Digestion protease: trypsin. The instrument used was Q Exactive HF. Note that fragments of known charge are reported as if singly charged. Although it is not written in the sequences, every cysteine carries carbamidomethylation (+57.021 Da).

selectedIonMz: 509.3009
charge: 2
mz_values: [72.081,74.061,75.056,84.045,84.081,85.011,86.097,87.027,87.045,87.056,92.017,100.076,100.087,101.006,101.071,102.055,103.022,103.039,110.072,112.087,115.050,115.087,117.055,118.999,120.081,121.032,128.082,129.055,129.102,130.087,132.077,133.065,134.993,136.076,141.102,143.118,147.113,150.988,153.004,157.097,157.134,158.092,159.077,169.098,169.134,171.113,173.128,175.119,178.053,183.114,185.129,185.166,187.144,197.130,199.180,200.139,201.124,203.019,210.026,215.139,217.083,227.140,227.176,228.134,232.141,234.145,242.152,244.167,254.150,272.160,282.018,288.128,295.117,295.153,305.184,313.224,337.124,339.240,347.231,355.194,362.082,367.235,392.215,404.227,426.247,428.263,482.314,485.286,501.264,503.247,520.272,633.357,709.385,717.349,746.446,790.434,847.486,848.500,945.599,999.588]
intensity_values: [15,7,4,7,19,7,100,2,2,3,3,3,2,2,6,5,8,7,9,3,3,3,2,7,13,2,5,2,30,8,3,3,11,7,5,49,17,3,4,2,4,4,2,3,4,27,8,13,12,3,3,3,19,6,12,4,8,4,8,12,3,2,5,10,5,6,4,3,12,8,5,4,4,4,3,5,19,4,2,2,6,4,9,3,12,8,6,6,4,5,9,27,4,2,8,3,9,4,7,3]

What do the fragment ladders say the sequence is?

The precursor at m/z 509.3009, charge 2+, has a neutral mass of 1016.587 Da.

Stepping through the y ions from the C-terminus, beginning from water plus a proton (19.018):
y1 147.113: +128.095 = K
y2 234.145: +87.032 = S
y3 305.184: +71.039 = A
y4 392.215: +87.031 = S
y5 520.272: +128.057 = Q
y6 633.357: +113.085 = L/I
y7 746.446: +113.089 = L/I
y8 847.486: +101.040 = T
Remainder from the last y ion to MH+: 170.11 = perhaps A + V, or G + L/I (order unknown)

b ladder, read from the N-terminal end, beginning with a proton (1.007):
b2 171.113: +170.106 = perhaps A + V, or G + L/I (order unknown)
b3 272.160: +101.047 = T

Result: [170.106 Da]TLLQSASK, incomplete where a mass is shown. L = Leu or Ile.

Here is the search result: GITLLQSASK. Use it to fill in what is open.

The gap of 170.106 is GI, calculated 170.106.
Its calculated mass is 1016.587 Da, and the precursor gives 1016.587.

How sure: 99%
Assigned peaks: 147.113: y1; 234.145: y2; 305.184: y3; 392.215: y4; 520.272: y5; 633.357: y6; 746.446: y7; 847.486: y8; 171.113: b2; 272.160: b3; 129.102: y1-18; 130.087: y1-17; 503.247: y5-17; 254.150: b3-18; 367.235: b4-18; 143.118: a2; 244.167: a3; 74.061: T immonium; 84.045: Q-17 immonium; 84.081: K-17 immonium; 86.097: L/I immonium; 101.071: Q immonium